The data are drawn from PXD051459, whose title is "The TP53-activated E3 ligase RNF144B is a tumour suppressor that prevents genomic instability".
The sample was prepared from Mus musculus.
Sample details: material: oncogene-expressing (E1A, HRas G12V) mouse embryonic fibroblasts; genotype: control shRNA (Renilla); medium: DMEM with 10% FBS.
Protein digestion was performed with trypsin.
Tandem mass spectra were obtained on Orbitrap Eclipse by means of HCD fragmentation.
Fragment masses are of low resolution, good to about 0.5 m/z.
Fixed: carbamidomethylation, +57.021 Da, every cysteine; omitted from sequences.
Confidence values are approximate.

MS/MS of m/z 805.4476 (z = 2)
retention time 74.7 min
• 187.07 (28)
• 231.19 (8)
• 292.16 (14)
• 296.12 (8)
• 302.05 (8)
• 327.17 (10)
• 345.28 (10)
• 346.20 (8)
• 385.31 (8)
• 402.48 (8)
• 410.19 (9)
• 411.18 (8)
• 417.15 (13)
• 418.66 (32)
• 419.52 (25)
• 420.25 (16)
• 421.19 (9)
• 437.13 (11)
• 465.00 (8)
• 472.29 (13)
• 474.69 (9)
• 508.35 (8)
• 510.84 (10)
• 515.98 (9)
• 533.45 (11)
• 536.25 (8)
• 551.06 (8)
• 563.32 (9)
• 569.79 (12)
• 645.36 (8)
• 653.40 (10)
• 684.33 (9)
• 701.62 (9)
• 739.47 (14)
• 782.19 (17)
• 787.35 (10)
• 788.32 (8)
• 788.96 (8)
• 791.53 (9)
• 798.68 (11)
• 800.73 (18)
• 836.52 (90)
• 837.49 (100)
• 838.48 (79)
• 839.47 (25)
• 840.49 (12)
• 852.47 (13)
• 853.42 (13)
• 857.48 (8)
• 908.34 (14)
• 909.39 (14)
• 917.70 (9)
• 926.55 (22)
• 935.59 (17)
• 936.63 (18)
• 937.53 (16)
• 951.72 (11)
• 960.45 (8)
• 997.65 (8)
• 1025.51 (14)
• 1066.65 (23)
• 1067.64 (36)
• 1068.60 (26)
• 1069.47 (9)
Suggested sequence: TEIQLVQGLGVPAER (confidence 0.90)
Modified residues: none; Formula: C70H120N20O23; Calculated monoisotopic mass: 1608.8835 Da; Share of listed intensity explained: 8%; Source protein: Ornithine decarboxylase (Odc1, P00860); Protein's organism: Mus musculus; Measured neutral mass: 1608.881 Da; Order taken from the database: T1-E2, I3-L5, Q7-R15
Interpreted peaks:
231.19 → b2
472.29 → y4 or b4
684.33 → b6
852.47 → b8-NH3
926.55 → y9
1025.51 → y10